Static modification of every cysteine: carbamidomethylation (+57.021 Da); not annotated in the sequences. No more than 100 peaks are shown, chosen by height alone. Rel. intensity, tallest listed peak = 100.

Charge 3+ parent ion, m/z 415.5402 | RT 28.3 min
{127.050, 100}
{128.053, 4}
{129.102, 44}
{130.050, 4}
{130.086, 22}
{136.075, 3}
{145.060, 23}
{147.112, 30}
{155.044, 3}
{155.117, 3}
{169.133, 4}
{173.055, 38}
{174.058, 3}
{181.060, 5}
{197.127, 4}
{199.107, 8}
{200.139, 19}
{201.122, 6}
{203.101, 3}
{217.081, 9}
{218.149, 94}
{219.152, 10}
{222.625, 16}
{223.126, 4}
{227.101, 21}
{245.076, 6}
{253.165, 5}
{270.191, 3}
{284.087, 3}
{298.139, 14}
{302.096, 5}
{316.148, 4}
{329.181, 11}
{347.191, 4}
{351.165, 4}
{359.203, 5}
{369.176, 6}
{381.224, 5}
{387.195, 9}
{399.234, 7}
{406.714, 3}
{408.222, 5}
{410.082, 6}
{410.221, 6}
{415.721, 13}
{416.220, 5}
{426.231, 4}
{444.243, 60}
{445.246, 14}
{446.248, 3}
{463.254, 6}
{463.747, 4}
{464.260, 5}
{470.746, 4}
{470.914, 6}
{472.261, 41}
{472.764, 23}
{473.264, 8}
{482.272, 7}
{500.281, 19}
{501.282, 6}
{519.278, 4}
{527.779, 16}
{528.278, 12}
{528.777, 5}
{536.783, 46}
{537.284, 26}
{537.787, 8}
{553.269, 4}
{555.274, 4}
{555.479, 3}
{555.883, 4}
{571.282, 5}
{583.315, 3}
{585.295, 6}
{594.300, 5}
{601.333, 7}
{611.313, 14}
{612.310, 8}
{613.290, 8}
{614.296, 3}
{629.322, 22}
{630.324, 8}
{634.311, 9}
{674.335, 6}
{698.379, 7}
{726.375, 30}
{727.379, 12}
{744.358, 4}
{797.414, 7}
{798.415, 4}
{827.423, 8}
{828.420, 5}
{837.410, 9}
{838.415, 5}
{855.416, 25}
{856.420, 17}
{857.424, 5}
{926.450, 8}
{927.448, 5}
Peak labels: 129.102 = y1-18, 130.086 = y1-17, 145.060 = a2, 147.112 = y1, 155.044 = b2-18, 173.055 = b2, 174.058 = b2 isotope, 199.107 = internal EP-28, 200.139 = y2-18, 201.122 = y2-17, 217.081 = internal DE-28, 218.149 = y2, 219.152 = y2 isotope, 222.625 = y4^2+, 223.126 = y4^2+ isotope, 227.101 = internal EP, 245.076 = internal DE, 270.191 = internal LR, 284.087 = b3-18, 298.139 = internal PEA, 302.096 = b3, 329.181 = y3-18, 347.191 = y3, 381.224 = internal ELR-18, 387.195 = internal RTE, 399.234 = internal ELR, 406.714 = y7-18^2+, 426.231 = y4-18, 444.243 = y4, 445.246 = y4 isotope, 446.248 = y4 2nd isotope, 463.254 = y8-18^2+, 463.747 = y8-17^2+, 472.261 = y8^2+, 472.764 = y8^2+ isotope, 473.264 = y8^2+ 2nd isotope, 500.281 = internal ELRT, 501.282 = internal ELRT isotope, 527.779 = y9-18^2+, 528.278 = y9-18^2+ isotope, 528.777 = y9-18^2+ 2nd isotope, 536.783 = y9^2+, 537.284 = y9^2+ isotope, 537.787 = y9^2+ 2nd isotope, 553.269 = b5-18, 555.274 = y5-18, 571.282 = b5, 585.295 = y10-18^2+, 594.300 = y10^2+, 674.335 = y6
Likeliest peptide: GDELRTEPEAK 0.99
Chemical formula: C51H85N15O21 | Calculated mass: 1243.6044 Da | Explained intensity: 62% | Neutral mass: 1243.599 Da | Order not shown by the fragments: L4-R5, T6-E7

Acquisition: The sample under study is from Homo sapiens. Method used for fragmentation: HCD.